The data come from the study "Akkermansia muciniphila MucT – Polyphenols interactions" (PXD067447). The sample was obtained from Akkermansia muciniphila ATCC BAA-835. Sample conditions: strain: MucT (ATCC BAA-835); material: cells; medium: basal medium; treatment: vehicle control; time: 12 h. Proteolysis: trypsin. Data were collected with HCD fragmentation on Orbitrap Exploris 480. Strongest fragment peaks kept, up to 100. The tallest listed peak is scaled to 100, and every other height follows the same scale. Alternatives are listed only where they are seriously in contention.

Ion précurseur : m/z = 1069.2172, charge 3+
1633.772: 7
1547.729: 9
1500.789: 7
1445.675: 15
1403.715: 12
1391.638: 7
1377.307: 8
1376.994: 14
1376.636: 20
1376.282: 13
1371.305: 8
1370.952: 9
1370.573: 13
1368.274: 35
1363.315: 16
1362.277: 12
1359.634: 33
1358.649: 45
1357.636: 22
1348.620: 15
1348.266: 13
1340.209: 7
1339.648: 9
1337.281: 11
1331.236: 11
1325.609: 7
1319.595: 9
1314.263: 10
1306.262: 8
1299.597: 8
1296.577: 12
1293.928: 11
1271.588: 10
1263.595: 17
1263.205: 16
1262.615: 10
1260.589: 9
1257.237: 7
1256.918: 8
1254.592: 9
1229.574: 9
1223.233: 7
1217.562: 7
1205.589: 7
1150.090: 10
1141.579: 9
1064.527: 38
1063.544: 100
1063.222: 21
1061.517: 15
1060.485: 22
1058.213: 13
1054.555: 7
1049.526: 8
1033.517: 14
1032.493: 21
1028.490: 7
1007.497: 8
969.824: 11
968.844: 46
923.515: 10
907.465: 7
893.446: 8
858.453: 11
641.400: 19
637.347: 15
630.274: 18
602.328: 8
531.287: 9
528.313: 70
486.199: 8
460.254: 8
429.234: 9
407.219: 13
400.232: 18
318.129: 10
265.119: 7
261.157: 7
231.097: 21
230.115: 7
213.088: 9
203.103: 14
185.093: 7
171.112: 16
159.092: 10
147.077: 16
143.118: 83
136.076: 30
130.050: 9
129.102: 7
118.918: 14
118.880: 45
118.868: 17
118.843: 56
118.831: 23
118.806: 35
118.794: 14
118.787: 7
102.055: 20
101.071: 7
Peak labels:
  400.232 y3 +QPR
  407.219 y6^2 +RQE
  1271.588 y11
  1150.090 y20^2
  968.844 y25^3
  528.313 b5
  907.465 b8 +HNQ
  1339.648 b12
  1403.715 b25^2
  1254.592 y11-17
  1141.579 y20-17^2
  1205.589 y21-17^2
  1262.615 y22-17^2
  1063.222 precursor-18^3
  1063.544 precursor-17^3
  101.071 immonium Q
  102.055 immonium E
Possible identities:
#1 SVDILHNQPFMGRNLLVSGANERQEQPR	0.60
Precursor neutral mass: 3204.630 Da